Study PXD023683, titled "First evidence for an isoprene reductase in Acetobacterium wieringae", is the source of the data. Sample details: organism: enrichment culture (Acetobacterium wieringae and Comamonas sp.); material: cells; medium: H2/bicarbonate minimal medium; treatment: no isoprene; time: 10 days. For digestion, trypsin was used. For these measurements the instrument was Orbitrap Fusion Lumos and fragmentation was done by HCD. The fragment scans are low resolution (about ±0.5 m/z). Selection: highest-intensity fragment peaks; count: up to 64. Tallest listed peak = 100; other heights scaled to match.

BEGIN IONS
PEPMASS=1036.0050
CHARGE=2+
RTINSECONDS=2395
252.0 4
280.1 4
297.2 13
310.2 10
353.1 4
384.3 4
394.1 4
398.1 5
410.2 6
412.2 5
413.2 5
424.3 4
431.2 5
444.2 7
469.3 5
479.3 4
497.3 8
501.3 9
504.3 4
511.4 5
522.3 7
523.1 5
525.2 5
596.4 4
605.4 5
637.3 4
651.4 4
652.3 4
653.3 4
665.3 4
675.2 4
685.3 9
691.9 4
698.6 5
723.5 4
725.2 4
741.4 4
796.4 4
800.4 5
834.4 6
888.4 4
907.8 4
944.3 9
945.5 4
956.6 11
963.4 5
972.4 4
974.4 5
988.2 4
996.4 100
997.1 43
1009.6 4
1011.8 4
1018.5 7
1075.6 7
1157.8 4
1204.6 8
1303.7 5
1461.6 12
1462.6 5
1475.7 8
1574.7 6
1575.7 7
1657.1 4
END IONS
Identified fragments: 310.2 is y2, 398.1 is b5, 469.3 is a6, 479.3 is b6-18, 497.3 is b6, 504.3 is y4-18, 522.3 is y4, 652.3 is y11^2, 685.3 is y5, 800.4 is y6, 944.3 is y8, 945.5 is y8 13C, 1075.6 is y9, 1204.6 is y10, 1303.7 is y11, 1461.6 is y13, 1462.6 is y13 13C, 1574.7 is y14, 1575.7 is y14 13C
Plausible peptides:
1. LGGLGVLSAVEMGSDYPDYK [99%]
Chemical formula: C92H143N21O31S; Calculated mass: 2069.9980 Da; Mass error: -1.2 ppm; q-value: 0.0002; Observed mass: 2069.995 Da